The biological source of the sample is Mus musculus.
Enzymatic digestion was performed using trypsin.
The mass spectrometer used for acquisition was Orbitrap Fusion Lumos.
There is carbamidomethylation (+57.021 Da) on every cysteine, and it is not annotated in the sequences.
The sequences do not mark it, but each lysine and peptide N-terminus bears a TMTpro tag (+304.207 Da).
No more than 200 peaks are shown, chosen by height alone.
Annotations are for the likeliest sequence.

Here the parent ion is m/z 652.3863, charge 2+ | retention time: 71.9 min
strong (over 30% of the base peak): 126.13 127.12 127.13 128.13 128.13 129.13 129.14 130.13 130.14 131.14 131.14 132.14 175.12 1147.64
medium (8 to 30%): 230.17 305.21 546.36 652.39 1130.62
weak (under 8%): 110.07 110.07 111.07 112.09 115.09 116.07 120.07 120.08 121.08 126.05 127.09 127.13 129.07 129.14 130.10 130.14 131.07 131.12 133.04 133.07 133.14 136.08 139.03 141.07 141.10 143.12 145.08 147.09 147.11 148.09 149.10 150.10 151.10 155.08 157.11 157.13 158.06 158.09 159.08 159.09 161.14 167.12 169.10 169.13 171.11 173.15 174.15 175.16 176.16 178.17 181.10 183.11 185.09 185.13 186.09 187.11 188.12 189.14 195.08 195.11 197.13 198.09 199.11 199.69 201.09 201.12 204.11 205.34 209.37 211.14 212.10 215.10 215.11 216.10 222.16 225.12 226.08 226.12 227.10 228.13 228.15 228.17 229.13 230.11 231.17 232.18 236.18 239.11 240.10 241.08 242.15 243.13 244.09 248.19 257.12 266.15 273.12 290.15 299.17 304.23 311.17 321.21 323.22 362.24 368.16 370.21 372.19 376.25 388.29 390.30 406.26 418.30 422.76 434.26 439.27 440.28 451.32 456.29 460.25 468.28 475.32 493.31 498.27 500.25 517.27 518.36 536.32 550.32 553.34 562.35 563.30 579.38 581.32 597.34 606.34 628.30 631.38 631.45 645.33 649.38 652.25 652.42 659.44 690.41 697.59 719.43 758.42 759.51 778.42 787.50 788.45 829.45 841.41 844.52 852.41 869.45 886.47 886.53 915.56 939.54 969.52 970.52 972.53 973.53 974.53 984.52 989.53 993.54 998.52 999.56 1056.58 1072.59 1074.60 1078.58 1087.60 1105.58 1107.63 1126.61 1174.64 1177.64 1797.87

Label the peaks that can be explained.
112.09 imm. R-17; 126.13 reporter; 127.12 reporter; 127.13 reporter; 127.13 reporter; 128.13 reporter; 128.13 reporter; 129.13 reporter; 129.14 reporter; 129.14 reporter; 130.13 reporter; 130.14 reporter; 130.14 reporter; 131.14 reporter; 131.14 reporter; 132.14 reporter; 133.14 reporter; 157.11 y1-18; 158.09 y1-17; 175.12 y1; 228.13 int. GAV; 242.15 int. GAL; 257.12 int. QGA; 273.12 y2-17; 290.15 y2; 299.17 int. LQG; 305.21 tag ion; 370.21 int. GALQ; 372.19 y3-17; 390.30 a1; 418.30 b1; 460.25 y4; 475.32 b2; 500.25 y5-17; 517.27 y5; 518.36 a3; 546.36 b3; 628.30 y6-17; 631.45 a4; 645.33 y6; 652.39 precursor^2+; 659.44 b4; 758.42 y7; 759.51 a5; 787.50 b5; 829.45 y8; 844.52 b6; 869.45 y9-17; 886.47 y9; 915.56 b7

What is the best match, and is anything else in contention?
IGALQGAVDR
How sure: near certain, 99%

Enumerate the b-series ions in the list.
b1, b2, b3, b4, b5, b6 and b7.

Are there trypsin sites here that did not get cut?
No site was missed.